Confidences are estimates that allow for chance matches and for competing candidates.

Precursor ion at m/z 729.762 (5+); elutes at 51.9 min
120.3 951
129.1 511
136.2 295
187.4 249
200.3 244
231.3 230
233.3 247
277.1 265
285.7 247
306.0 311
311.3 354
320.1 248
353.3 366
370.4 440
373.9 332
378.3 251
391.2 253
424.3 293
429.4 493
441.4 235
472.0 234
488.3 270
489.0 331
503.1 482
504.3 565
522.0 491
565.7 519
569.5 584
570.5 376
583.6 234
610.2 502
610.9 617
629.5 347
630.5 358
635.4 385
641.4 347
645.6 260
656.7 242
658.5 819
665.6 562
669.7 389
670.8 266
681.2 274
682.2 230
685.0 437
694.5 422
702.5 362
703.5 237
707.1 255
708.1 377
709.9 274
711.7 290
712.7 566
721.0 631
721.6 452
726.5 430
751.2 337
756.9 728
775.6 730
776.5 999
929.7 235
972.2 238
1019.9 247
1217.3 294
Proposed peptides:
* KLQAQ[+0.9840]C[+57.0215]QFLSDGYVAHLGQLEAGSHSHAPSGPPR - 25%
* KLQAQC[+57.0215]Q[+0.9840]FLSDGYVAHLGQLEAGSHSHAPSGPPR - 20%
* KLQAQC[+57.0215]QFLSDGYVAHLGQLEAGSHSHAPSGPPR via the M+1 peak - 20%
* KLQAQC[+57.0215]QFLSDGYVAHLGQ[+0.9840]LEAGSHSHAPSGPPR - 15%
Annotated peaks (first sequence): imm F at 120.3 | imm Y at 136.2 | b5++ at 285.7 | b3 at 370.4 | b4-NH3 at 424.3 | b4 at 441.4 | y10++ at 522.0 | y6 at 610.2 | y13++ at 629.5 | y20+++ at 669.7 | y7 at 681.2 | y21+++ at 702.5 | precursor-H2O^5 at 726.5 | y22+++ at 756.9 | b17-H2O++ at 972.2

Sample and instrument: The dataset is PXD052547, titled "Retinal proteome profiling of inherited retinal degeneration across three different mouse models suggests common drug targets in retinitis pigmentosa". Taxonomy: Mus musculus. The study profiles the retinal proteome of three inherited retinal degeneration mouse models (rd10, RhoP23H/WT and Rpe65 knockout) against age- and sex-matched wild-type mice to find shared disease pathways and drug targets in retinitis pigmentosa. Cohorts were raised at two institutions and measured in three facilities with data-dependent or data-independent acquisition. The runs here are P23H heterozygous retinas from one data-dependent acquisition cohort. Recorded for this sample: material: retina; genotype: RhoP23H/WT heterozygous; health: retinitis pigmentosa model (autosomal dominant). The enzyme used for digestion was trypsin. MS/MS on Orbitrap Fusion Lumos, fragmentation by HCD. Low-resolution MS/MS; allow 0.5 m/z on fragment masses.